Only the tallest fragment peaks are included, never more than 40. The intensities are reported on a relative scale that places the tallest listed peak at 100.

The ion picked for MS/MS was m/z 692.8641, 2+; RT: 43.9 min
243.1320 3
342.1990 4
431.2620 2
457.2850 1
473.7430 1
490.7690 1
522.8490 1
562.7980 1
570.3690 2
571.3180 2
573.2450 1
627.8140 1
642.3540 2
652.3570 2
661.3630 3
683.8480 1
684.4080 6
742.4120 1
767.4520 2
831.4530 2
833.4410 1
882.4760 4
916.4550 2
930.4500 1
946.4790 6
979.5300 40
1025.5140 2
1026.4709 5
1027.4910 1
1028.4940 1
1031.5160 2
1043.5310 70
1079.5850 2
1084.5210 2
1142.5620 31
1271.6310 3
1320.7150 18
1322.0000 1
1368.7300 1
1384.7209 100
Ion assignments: 243.1320 = b2, 342.1990 = b3, 457.2850 = y4, 473.7430 = y8^2+, 562.7980 = y10-18^2+, 570.3690 = y5, 627.8140 = y11-17^2+, 683.8480 = precursor-18^2+, 684.4080 = y6, 767.4520 = y7-64, 831.4530 = y7, 882.4760 = y8-64, 946.4790 = y8, 979.5300 = y9-64, 1025.5140 = y9-18, 1043.5310 = y9, 1084.5210 = b9, 1271.6310 = y11, 1384.7209 = precursor
First choice: LEVPDM(+15.99)NIRGPK
How sure: confident
Mods: oxidation on M6 | Formula: C59H101N17O19S | Calculated monoisotopic mass: 1383.7180 Da | Precursor mass error: -3.2 ppm | Share of listed intensity explained: 76% | Bond coverage: 9 of 11 | Protein's organism: Homo sapiens | Residues whose order the peaks leave open: G10-K12

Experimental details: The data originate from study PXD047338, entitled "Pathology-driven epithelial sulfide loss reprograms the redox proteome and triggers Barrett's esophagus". This one is from Homo sapiens. Experimental condition: material: esophageal biopsy. Enzyme used for proteolysis: trypsin. The instrument used was timsTOF Pro 2.